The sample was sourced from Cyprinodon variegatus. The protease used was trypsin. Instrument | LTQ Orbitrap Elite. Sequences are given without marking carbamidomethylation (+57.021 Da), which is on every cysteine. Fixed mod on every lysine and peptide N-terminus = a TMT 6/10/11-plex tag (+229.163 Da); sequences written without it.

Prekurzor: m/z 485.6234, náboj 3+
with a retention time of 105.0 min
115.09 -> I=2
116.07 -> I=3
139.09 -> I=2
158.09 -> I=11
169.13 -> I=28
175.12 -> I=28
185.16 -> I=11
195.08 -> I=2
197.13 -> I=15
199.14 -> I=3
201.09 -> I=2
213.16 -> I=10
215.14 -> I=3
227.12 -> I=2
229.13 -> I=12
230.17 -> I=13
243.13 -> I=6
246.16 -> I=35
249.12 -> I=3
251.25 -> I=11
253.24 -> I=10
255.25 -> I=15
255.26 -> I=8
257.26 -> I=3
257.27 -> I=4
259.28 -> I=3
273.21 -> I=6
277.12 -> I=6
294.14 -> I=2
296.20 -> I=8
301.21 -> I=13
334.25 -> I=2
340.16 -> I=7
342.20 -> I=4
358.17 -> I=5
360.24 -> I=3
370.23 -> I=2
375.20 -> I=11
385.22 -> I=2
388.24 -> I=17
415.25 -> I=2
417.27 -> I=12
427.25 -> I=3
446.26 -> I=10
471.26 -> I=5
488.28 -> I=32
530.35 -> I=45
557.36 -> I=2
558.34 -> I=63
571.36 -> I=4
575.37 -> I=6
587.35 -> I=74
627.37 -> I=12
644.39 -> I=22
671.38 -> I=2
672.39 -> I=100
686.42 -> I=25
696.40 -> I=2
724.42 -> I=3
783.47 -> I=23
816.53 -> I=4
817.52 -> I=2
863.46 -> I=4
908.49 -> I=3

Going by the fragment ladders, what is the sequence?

The precursor at m/z 485.6234, charge 3+, has a neutral mass of 1453.848 Da.

The y ions, taken from the C-terminus, build up from water plus a proton (19.018):
y1 175.12: +156.10 = R
y2 246.16: +71.04 = A
y3 375.20: +129.04 = E
y4 488.28: +113.08 = L/I
y5 587.35: +99.07 = V
y6 686.42: +99.07 = V
y7 783.47: +97.05 = P
Last y ion to MH+: 671.39 = a gap (residues unknown)

b ions: N-terminus first, starting mass one proton (1.007):
b1 301.21: +300.20 = A with the terminal +229.16
b2 388.24: +87.03 = S
b4 558.34: +170.10 = a gap that fits A + V, or G + L/I (order open)
b5 672.39: +114.05 = N

Putting the steps together: AS[170.10]NPVVLEAR. This is not a full sequence. L is written for L/I.

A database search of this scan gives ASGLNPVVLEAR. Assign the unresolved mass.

The gap of 170.10 is GL, calculated 170.106.
Whole peptide: calculated 1453.846 Da, measured 1453.848.

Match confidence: 0.99
Fragment annotation: b5 = 672.39, y5 = 587.35, b4 = 558.34, a4 = 530.35, y2 = 246.16, y4 = 488.28, internal-PV-CO = 169.13, y1 = 175.12, y6 = 686.42, y7 = 783.47, a5 = 644.39, b2 = 388.24, internal-PV = 197.13, cleaved tag = 230.17, b1 = 301.21, a3 = 417.27, y2-NH3 = 229.13, y3 = 375.20, internal-VL-CO = 185.16, y1-NH3 = 158.09, internal-VL = 213.16, internal-PVV = 296.20, internal-LE = 243.13, a1 = 273.21, y3-NH3 = 358.17, y4-NH3 = 471.26, internal-VLE = 342.20, internal-VV = 199.14, b3-H2O = 427.25, internal-LE-CO = 215.14, a2 = 360.24, b2-H2O = 370.23, internal-EA = 201.09